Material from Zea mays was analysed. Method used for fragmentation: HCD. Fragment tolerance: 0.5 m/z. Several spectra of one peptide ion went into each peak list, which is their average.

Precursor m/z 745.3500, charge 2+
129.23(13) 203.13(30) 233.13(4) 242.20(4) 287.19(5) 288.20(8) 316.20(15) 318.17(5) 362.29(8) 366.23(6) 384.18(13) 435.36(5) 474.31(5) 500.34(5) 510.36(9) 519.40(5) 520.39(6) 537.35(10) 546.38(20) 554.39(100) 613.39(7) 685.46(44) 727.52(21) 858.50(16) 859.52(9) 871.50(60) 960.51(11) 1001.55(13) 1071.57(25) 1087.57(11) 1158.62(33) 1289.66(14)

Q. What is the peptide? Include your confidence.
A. VTMSAEWMPGQPR (confidence 0.99)

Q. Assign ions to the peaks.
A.
554.39  y5
871.50  y7
685.46  y6
1158.62  y10
1071.57  y9
1289.66  y11
537.35  y5-17

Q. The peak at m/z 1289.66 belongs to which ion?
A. Peak at m/z 1289.66, assigned y11: the last 11 residues (MSAEWMPGQPR), charge 1+.

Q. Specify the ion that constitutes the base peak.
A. m/z 554.39 = y5; the last 5 residues (PGQPR), charge 1+.

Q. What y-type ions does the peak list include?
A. y5, y6, y7, y9, y10 and y11.